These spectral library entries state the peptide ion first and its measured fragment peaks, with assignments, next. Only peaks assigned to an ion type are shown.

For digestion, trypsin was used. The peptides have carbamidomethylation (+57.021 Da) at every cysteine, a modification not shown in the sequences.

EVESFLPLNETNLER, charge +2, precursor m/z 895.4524
175.119 [5] = y1
199.071 [5] = internal ES-H2O
201.124 [12] = a2
207.113 [3] = internal SF-CO
211.108 [8] = b2-H2O
217.082 [3] = internal ES
229.118 [7] = b2
235.108 [2] = internal SF
243.134 [2] = internal LE
340.151 [4] = b3-H2O
346.140 [9] = internal ESF-H2O
358.162 [4] = b3
364.149 [4] = internal ESF
427.181 [8] = b4-H2O
574.250 [7] = b5-H2O
592.261 [3] = b5
632.333 [6] = y5
875.424 [6] = y7
988.503 [3] = y8
1068.537 [4] = y9-NH3
1085.558 [100] = y9
1198.643 [16] = y10
1345.720 [5] = y11
1432.740 [6] = y12
Estimated confidence: very strong

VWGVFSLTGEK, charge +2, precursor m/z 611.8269
86.096 [100] = L/I immonium
102.055 [7] = E immonium
120.081 [38] = F immonium
129.103 [24] = y1-H2O
130.086 [4] = y1-NH3
147.113 [15] = y1
159.092 [36] = W immonium
201.123 [5] = internal SL
215.140 [4] = internal LT
244.108 [12] = internal WG
258.160 [41] = a2
286.155 [34] = b2
333.177 [15] = y3
343.175 [23] = b3
434.220 [26] = y4
547.311 [6] = y5
634.339 [18] = y6
781.411 [33] = y7
880.473 [6] = y8
937.499 [53] = y9
Estimated confidence: very strong

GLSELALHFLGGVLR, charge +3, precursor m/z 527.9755
110.072 [20] = H immonium
120.081 [25] = F immonium
143.118 [100] = a2
171.113 [15] = b2
175.120 [17] = y1
189.088 [19] = internal SE-CO
217.081 [24] = internal SE
251.152 [6] = internal LH
258.145 [4] = b3
285.135 [5] = internal HF
322.189 [4] = internal ALH
330.167 [22] = internal LSE
401.202 [17] = internal SELA
449.768 [28] = y8^2
501.314 [63] = y5
541.830 [15] = y10^2
598.365 [6] = y11^2
614.397 [41] = y6
706.400 [26] = y13^2
761.467 [78] = y7
898.525 [51] = y8
1011.616 [14] = y9
1082.647 [8] = y10
Estimated confidence: very strong

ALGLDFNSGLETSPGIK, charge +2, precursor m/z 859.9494
120.080 [22] = F immonium
129.102 [15] = y1-H2O
130.086 [14] = y1-NH3
147.113 [12] = y1
157.133 [33] = a2
185.128 [35] = b2
242.150 [100] = b3
286.138 [19] = internal GLD
414.271 [82] = y4
501.301 [18] = y5
901.501 [33] = y9
1102.566 [25] = y11
Estimated confidence: very strong